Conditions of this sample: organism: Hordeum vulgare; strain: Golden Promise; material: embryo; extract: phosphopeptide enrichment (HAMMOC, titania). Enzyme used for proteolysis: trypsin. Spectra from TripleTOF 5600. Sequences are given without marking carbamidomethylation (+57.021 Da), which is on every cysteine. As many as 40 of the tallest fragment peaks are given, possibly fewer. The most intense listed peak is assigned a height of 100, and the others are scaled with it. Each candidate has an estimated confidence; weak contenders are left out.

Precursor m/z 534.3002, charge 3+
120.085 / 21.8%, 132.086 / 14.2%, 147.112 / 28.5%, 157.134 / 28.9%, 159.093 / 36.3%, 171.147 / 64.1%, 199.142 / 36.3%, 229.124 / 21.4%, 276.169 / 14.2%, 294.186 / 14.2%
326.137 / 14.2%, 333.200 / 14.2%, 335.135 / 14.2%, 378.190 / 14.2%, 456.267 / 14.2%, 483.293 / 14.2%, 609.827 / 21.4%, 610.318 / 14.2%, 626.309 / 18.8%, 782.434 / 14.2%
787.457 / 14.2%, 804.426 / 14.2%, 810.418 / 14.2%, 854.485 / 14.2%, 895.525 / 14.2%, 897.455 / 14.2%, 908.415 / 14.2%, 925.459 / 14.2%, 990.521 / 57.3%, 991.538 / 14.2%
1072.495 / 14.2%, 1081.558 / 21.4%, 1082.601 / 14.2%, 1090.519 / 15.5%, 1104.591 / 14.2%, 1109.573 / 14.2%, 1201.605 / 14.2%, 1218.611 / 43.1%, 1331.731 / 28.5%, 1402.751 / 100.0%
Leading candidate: VVAIDLADRPAWFK [90%]
Molecular formula: C76H117N19O19 | Monoisotopic mass: 1599.8773 Da | Precursor error: +0.9 ppm | Intensity explained: 53% | Bonds covered: 6 of 13 | Measured neutral mass: 1599.879 Da | Residues the ladder does not order: D5-L6, A7-W12
Peak annotations:
147.112 → y1
159.093 → imm. W
171.147 → a2
199.142 → b2
276.169 → y2-H2O
294.186 → y2
609.827 → y10^2+
990.521 → y8
1104.591 → b11-NH3
1201.605 → y10-NH3
1218.611 → y10
1331.731 → y11
1402.751 → y12